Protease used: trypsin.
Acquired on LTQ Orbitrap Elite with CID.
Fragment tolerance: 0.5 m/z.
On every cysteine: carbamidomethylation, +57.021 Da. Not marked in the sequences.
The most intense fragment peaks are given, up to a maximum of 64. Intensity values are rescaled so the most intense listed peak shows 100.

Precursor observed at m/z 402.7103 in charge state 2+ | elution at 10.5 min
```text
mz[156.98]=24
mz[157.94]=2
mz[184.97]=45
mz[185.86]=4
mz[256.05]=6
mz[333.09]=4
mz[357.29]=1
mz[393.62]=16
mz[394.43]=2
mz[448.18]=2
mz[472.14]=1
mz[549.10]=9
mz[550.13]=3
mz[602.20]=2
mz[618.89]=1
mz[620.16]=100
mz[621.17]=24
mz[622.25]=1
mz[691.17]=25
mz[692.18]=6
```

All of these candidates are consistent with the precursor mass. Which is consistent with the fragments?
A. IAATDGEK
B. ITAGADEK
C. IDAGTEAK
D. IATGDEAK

Best fit: A

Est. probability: 0.99
Labelled peaks: 620.16 [y6]; 184.97 [b2]; 691.17 [y7]; 156.98 [a2]; 621.17 [y6 isotope]; 393.62 [prec-H2O++]; 549.10 [y5]; 692.18 [y7 isotope]; 256.05 [b3]; 333.09 [y3]; 550.13 [y5 isotope]; 448.18 [y4]; 602.20 [y6-H2O]; 472.14 [b5]